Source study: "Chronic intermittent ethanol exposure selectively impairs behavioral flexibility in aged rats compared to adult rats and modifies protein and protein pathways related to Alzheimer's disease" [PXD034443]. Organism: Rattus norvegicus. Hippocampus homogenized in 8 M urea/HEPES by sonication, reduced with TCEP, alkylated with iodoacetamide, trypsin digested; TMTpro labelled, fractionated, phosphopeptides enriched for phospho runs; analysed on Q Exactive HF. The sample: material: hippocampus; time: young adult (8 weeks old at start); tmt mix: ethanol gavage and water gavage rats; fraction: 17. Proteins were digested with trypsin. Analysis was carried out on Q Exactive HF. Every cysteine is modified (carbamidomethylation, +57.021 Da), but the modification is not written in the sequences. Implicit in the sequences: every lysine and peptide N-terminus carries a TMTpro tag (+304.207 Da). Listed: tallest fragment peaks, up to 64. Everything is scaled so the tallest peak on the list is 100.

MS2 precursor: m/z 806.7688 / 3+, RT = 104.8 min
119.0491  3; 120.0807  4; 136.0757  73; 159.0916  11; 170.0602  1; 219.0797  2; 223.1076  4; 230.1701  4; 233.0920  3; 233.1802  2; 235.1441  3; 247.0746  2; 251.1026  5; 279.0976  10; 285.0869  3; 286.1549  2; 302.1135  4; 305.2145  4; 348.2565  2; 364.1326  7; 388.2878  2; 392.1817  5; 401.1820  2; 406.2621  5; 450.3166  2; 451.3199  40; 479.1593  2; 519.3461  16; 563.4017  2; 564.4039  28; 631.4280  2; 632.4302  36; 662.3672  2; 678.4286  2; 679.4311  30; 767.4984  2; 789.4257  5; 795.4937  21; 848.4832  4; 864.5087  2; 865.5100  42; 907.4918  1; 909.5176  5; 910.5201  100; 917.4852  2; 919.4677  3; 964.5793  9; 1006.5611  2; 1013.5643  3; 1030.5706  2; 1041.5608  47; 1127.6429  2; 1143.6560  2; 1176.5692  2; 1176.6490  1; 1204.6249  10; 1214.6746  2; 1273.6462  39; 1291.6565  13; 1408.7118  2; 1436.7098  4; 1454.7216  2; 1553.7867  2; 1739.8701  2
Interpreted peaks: {"136.0757": "imm(Y)", "159.0916": "imm(W)", "219.0797": "DM-28 internal", "223.1076": "YS-28 internal", "233.0920": "YS-18 internal", "247.0746": "DM internal", "251.1026": "YS internal", "279.0976": "YD internal", "286.1549": "VW internal", "302.1135": "WD internal", "305.2145": "intact tag", "392.1817": "LYD internal", "401.1820": "VWD internal", "406.2621": "b1", "451.3199": "y1", "519.3461": "b2", "564.4039": "y2", "632.4302": "b3", "679.4311": "y3", "767.4984": "a4", "795.4937": "b4", "848.4832": "y4-17", "865.5100": "y4", "910.5201": "b5", "964.5793": "y5", "1013.5643": "a6", "1041.5608": "b6", "1127.6429": "y6", "1204.6249": "b7", "1214.6746": "y7", "1273.6462": "b8-18", "1291.6565": "b8", "1436.7098": "b9-18", "1454.7216": "b9", "1553.7867": "b10", "1739.8701": "b11"}
ID: TILYDMYSYVWDIK
Confidence: very strong, 99%
Molecular formula: C103[13C]14H174N18[15N]4O30S; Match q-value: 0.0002; Observed mass: 2417.285 Da; Residues the ladder does not order: none